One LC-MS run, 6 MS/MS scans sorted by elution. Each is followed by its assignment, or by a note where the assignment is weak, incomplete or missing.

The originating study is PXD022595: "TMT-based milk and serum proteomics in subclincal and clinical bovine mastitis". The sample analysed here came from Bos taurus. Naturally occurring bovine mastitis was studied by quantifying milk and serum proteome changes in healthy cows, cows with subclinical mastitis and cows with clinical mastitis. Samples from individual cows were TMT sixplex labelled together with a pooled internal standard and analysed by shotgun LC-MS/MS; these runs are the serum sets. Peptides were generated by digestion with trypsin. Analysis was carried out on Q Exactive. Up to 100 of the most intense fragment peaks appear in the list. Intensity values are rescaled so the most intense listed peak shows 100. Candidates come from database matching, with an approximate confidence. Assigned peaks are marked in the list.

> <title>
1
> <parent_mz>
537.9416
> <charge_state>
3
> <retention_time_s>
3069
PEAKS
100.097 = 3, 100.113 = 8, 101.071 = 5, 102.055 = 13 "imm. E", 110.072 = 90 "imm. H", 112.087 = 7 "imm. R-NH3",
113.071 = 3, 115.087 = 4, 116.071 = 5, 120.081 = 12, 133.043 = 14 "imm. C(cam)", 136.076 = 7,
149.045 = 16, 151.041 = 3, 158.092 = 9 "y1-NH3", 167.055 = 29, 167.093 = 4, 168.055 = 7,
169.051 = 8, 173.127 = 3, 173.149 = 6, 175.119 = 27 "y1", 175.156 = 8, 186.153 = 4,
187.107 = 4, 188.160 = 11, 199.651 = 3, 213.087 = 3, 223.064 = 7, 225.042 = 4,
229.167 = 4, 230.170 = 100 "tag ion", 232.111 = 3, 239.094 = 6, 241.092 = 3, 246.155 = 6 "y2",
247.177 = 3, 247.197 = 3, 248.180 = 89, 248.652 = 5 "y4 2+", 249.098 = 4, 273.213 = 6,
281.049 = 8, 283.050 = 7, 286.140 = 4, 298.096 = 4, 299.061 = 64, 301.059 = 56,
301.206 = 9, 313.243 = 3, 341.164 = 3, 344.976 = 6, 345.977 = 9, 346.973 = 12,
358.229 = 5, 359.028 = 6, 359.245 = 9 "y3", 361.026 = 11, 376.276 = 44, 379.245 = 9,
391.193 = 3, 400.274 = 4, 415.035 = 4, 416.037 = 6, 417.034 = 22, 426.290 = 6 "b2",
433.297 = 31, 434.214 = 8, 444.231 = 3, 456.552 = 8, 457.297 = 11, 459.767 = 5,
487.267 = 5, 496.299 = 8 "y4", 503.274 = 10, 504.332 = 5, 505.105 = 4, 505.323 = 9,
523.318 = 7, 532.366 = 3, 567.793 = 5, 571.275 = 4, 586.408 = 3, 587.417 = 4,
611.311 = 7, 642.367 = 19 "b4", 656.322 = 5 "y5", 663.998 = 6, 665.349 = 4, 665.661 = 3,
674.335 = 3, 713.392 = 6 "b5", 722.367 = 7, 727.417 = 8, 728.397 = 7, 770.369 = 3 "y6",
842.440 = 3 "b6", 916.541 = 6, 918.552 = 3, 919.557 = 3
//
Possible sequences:
1) [TMT6plex]-PVTDAENC[Carbamidomethyl]HLAR (95%)
Protein: Serotransferrin (TF, Q29443)
Order not fixed by the main ion series: P1-V2, T3-D4

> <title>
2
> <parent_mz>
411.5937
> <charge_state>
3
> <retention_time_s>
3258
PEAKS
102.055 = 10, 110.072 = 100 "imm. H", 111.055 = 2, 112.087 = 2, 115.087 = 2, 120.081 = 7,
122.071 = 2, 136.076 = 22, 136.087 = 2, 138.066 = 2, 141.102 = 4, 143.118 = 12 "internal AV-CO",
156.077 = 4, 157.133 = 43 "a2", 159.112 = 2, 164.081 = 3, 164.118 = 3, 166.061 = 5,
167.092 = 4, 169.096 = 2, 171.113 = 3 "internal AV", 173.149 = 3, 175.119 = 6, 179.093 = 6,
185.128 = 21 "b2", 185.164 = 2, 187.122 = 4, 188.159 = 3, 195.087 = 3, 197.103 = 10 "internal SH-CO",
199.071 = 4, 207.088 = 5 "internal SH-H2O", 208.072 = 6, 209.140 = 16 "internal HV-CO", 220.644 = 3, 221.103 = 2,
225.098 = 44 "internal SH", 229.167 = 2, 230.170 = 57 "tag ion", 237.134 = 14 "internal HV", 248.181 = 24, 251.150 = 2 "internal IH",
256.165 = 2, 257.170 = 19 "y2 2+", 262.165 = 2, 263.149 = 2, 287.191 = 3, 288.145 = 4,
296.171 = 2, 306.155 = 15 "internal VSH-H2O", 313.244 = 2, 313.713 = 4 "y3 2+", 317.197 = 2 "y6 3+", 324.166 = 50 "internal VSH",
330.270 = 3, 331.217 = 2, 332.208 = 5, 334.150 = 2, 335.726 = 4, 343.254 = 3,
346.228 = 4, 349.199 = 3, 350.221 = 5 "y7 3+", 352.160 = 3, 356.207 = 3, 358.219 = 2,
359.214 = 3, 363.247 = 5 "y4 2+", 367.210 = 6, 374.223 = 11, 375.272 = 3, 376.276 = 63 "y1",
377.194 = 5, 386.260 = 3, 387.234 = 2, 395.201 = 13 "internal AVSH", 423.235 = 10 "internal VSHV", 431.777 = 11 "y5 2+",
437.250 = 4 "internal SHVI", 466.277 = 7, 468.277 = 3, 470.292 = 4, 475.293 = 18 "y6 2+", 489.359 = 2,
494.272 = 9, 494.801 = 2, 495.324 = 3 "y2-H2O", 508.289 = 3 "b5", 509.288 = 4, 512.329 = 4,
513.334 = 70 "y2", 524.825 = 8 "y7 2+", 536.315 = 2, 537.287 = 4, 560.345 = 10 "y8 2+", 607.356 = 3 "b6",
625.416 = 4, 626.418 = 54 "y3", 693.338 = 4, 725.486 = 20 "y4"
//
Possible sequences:
1) LAVSHVIHK[TMT6plex] (99%)
Order not fixed by the main ion series: none

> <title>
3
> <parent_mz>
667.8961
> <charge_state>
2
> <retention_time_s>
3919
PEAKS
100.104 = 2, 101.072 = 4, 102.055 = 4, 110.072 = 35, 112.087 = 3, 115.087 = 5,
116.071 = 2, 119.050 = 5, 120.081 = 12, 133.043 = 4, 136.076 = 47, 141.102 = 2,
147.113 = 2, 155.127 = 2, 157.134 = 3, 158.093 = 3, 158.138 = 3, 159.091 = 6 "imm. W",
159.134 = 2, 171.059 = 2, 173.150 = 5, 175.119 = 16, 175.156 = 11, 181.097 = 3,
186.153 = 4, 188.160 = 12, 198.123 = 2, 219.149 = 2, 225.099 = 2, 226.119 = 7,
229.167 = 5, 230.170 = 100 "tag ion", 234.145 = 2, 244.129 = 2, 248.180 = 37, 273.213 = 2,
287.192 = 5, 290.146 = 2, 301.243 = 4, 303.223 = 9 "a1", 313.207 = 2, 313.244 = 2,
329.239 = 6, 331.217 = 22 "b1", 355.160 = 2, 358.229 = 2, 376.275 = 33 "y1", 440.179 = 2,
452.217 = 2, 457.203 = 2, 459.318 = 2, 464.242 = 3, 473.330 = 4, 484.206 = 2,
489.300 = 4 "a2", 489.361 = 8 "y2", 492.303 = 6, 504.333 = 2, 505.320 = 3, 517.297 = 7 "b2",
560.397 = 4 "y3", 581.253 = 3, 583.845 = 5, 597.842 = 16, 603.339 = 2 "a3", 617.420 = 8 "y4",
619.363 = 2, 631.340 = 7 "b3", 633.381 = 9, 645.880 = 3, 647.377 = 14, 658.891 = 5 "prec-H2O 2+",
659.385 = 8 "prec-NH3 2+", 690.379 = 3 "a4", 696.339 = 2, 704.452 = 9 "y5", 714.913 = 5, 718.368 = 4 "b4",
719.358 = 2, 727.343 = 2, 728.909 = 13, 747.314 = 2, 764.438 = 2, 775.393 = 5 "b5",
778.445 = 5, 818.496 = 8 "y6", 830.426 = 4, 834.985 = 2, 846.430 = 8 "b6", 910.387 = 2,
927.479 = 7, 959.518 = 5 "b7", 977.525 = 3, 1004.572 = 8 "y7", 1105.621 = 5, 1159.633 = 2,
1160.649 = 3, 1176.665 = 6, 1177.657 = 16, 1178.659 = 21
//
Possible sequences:
1) [TMT6plex]-TWNSGALK[TMT6plex] (99%)
Order not fixed by the main ion series: none

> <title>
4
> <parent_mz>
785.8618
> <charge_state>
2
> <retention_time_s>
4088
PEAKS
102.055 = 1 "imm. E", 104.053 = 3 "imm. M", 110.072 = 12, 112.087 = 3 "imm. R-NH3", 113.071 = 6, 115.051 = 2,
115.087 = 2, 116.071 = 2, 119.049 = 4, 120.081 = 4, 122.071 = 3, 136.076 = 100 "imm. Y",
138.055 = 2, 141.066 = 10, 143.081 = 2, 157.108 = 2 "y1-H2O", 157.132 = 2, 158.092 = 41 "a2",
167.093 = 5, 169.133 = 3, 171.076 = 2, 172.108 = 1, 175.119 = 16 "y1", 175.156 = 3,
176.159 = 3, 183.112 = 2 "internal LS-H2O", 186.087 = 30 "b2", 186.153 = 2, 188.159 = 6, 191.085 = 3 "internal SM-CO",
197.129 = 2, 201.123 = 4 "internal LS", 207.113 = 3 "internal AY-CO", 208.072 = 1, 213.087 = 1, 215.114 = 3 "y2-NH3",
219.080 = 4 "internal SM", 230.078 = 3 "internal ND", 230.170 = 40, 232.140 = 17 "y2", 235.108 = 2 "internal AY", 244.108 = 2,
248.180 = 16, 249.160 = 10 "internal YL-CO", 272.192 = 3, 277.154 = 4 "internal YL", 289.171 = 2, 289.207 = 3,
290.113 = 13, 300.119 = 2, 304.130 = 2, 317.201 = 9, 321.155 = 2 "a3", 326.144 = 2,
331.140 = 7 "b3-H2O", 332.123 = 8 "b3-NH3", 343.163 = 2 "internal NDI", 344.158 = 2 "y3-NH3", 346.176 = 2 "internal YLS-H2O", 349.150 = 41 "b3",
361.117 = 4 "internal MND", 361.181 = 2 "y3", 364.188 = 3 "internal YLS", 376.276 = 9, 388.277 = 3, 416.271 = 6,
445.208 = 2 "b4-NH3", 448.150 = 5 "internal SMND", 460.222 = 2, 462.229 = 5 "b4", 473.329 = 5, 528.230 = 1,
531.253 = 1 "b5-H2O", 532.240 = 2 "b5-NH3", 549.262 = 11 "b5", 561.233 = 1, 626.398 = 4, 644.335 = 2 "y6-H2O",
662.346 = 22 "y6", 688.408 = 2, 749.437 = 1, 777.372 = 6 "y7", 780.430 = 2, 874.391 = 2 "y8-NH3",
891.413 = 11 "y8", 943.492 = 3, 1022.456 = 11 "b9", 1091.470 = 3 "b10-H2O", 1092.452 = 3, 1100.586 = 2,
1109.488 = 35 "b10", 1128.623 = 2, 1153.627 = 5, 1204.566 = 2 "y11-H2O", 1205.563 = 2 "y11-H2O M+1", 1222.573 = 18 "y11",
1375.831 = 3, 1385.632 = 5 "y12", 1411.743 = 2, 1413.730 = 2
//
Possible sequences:
1) NAYLSMNDISTEGR (99%)
Protein: Conglutinin (CGN1, P23805)
Order not fixed by the main ion series: N1-A2

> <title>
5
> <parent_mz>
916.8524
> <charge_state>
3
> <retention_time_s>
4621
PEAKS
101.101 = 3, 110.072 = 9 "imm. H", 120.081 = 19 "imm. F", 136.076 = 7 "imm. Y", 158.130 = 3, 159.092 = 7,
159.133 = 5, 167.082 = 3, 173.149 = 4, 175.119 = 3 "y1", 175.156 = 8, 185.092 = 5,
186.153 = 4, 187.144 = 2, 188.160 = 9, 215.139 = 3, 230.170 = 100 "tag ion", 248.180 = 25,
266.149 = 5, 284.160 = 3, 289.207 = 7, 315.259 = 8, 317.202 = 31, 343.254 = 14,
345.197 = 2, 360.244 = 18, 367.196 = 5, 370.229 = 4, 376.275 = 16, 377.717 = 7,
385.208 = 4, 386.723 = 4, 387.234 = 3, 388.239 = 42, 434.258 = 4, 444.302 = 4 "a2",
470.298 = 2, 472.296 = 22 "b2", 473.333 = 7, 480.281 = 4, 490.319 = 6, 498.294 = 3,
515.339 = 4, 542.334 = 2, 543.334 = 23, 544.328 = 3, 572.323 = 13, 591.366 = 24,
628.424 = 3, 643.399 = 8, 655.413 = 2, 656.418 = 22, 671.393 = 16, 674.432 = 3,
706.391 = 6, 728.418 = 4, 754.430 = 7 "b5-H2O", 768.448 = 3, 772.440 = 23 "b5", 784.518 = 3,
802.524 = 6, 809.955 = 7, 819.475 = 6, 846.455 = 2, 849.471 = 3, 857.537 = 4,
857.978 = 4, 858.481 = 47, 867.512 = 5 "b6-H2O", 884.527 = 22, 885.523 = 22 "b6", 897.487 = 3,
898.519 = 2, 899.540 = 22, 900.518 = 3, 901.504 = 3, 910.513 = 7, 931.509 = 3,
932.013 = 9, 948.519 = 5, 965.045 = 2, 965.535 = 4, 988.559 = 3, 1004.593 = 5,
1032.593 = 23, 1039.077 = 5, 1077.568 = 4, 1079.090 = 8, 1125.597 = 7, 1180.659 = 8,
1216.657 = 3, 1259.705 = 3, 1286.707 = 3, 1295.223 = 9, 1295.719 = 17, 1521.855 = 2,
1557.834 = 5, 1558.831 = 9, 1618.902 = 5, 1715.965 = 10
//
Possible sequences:
1) [TMT6plex]-Q[Deamidated]LVNSLPPYK[TMT6plex]EISVHVFYR (65%)
2) [TMT6plex]-QLVN[Deamidated]SLPPYK[TMT6plex]EISVHVFYR (5%)

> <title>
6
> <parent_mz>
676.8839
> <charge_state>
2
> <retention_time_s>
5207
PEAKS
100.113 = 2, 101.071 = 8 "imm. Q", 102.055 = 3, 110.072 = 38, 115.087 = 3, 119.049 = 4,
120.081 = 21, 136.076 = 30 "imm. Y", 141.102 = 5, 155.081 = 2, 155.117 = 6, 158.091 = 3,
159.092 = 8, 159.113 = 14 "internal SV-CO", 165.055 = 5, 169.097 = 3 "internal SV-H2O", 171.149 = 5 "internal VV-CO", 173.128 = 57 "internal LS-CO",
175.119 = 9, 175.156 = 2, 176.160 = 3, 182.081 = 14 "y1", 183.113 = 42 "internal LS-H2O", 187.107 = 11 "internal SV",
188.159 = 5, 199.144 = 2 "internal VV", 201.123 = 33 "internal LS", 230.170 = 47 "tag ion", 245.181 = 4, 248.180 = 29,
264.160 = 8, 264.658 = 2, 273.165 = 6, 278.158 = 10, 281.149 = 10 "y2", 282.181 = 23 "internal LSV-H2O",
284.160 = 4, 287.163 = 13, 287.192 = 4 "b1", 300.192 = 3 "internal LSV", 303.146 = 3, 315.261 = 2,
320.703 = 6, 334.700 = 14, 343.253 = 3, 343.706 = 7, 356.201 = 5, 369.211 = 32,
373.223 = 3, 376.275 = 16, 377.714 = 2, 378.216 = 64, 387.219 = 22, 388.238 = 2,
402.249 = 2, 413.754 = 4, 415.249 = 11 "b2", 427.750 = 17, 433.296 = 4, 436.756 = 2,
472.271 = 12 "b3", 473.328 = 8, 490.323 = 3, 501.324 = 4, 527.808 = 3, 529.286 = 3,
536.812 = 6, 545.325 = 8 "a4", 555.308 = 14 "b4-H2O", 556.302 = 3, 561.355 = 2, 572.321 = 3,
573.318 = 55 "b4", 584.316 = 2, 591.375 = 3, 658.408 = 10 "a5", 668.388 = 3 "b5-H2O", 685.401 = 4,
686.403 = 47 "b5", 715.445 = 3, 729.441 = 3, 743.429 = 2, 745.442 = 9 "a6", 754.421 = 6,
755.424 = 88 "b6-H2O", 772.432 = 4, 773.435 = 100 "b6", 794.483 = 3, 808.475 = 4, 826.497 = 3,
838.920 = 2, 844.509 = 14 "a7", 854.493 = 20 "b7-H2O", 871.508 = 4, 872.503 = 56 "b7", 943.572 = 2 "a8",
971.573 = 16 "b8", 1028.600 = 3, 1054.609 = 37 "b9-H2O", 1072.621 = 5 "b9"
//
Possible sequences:
1) [TMT6plex]-GQGTLSVVTVY (99%)
Protein: Complement C3 (C3, Q2UVX4)
Order not fixed by the main ion series: none